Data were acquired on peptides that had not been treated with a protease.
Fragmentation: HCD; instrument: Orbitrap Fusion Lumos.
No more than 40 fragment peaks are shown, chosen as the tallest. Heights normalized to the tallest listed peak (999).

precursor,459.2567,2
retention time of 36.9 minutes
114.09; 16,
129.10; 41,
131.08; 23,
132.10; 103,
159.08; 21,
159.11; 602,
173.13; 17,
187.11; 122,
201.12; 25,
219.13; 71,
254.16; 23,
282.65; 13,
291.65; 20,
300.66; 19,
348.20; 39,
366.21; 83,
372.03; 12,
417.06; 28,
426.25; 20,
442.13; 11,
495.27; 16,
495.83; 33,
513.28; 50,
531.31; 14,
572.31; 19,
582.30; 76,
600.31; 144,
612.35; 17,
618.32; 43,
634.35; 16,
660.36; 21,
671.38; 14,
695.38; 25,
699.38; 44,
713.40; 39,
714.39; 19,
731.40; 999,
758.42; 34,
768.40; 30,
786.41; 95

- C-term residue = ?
  L/I, leucine or isoleucine.

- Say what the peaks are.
  132.10 -> y1 +L, 219.13 -> y2 +S, 634.35 -> y6, 731.40 -> y7 +P, 366.21 -> y7^2, 187.11 -> b2 +SV, 612.35 -> b6, 699.38 -> b7 +S, 786.41 -> b8 +S, 114.09 -> y1-H2O, 201.12 -> y2-H2O, 713.40 -> y7-H2O, 768.40 -> b8-H2O, 159.11 -> a2, 671.38 -> a7, 758.42 -> a8, 254.16 -> int(PR), 426.25 -> int(PRAT), 513.28 -> int(PRATS), 600.31 -> int(PRATSS)

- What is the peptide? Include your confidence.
  1. SVPRATSSL: very strong

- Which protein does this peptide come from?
  Kinesin-like protein KIF26A (KIF26A, Q9ULI4), residues 1411 to 1419.